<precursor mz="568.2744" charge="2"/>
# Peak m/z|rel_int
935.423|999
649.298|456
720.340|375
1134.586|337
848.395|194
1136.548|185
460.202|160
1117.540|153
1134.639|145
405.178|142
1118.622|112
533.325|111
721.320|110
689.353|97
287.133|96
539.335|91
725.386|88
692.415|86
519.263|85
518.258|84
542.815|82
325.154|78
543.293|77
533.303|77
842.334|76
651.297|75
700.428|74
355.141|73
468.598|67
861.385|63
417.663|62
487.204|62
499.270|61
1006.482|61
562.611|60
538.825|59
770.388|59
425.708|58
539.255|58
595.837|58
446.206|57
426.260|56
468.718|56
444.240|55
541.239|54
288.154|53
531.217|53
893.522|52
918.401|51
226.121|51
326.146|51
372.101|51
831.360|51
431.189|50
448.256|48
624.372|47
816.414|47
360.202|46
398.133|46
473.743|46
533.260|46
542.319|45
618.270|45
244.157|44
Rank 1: TVSQAMLDDR
Posterior probability: 99%
Alternatives: none close
Theoretical neutral mass: 1134.5339 Da
Error: +0.3 ppm
Share of listed intensity explained: 37%
Taxon: Brucella abortus
Residues the ladder does not order: T1-V2, D8-R10
Peak labels:
  405.178 y3
  518.258 y4
  649.298 y5
  325.154 y5++
  720.340 y6
  848.395 y7
  935.423 y8
  288.154 b3
  831.360 y7-NH3
  918.401 y8-NH3

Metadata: Source species: Brucella abortus. Cells lysed with DDM buffer and sonicated; avidin blocking; MpcA-StrepTag affinity purification on MagStrep XT beads; FASP tryptic digestion; LC-MS/MS on a timsTOF Pro. Conditions of this sample: material: cell lysate; extract: Strep-tag affinity pull-down of MpcA (MagStrep XT beads). The proteins underwent trypsin digestion. Spectra were acquired on timsTOF Pro.